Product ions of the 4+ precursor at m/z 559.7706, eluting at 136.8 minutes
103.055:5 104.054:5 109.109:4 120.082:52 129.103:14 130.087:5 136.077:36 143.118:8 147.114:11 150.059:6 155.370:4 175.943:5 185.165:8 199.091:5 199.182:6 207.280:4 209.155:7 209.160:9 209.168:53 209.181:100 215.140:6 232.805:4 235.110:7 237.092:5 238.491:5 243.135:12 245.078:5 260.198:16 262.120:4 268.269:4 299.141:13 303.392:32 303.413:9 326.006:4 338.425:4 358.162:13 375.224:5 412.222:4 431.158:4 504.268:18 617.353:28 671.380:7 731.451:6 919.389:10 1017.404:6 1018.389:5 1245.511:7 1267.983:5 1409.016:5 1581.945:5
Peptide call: YYDKDTC(cam)ALDFGGLIEDLK
Confidence in the match: 90%
Modified residues: carbamidomethylation on C7
Chemical formula: C100H150N22O34S
Calculated mass: 2235.0406 Da
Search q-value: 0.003
Residues the ladder does not order: Y1-A8, L9-D10, F11-L14
Peak annotations:
* 120.08 = imm F
* 136.08 = imm Y
* 617.35 = y(5)
* 504.27 = y(4)
* 260.20 = y(2)
* 129.10 = y(1)-18
* 299.14 = a(2)
* 358.16 = int(IED)
* 147.11 = y(1)
* 1245.51 = b(10)
* 1017.40 = b(8)
* 130.09 = y(1)-17
* 375.22 = y(3)
* 262.12 = int(FGG)

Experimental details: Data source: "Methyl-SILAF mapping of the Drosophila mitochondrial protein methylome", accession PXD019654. Species of origin: Drosophila melanogaster. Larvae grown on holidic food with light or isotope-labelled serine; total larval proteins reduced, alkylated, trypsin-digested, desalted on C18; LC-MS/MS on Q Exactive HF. Proteins were proteolysed with trypsin. Note that fragmentation was by HCD.